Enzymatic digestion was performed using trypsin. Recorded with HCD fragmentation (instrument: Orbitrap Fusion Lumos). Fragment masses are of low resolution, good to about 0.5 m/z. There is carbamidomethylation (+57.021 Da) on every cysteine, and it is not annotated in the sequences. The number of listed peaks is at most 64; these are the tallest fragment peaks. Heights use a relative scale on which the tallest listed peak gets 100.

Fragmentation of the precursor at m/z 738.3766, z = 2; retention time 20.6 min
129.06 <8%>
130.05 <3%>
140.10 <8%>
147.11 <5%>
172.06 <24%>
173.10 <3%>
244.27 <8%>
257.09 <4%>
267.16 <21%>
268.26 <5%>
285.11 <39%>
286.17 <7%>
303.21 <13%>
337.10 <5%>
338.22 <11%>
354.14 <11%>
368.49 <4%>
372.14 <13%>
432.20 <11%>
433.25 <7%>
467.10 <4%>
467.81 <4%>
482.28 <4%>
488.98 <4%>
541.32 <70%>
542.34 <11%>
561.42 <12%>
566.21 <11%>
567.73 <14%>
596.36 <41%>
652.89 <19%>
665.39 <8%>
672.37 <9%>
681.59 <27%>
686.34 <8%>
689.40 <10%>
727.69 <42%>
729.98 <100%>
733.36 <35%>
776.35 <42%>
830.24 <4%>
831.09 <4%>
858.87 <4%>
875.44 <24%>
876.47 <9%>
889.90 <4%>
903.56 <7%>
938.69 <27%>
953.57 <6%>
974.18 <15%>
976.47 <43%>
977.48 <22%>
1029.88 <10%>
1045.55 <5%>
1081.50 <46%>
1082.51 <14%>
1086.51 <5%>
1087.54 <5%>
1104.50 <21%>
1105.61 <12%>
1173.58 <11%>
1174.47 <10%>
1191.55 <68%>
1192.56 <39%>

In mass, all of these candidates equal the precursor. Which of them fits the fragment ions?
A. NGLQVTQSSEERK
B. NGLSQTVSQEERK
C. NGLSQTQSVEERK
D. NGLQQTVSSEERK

Pick B, NGLSQTVSQEERK. Totals of matched b and y ions: 14 for A, 19 for B, 17 for C and 15 for D.

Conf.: 0.99
Peaks accounted for: y1-H2O 129.06 | y1 147.11 | b2 172.06 | a3 257.09 | b3-H2O 267.16 | b3 285.11 | y2 303.21 | b4-H2O 354.14 | b4 372.14 | y3 432.20 | b5-H2O 482.28 | y4 561.42 | y10++ 596.36 | y11++ 652.89 | b12++ 665.39 | y12++ 681.59 | y5 689.40 | y6 776.35 | y7 875.44 | y7 M+1 876.47 | y8 976.47 | y8 M+1 977.48 | y9-H2O 1086.51 | y9 1104.50 | y9 M+1 1105.61 | b11 or y10-H2O 1173.58 | y10 1191.55 | y10 M+1 1192.56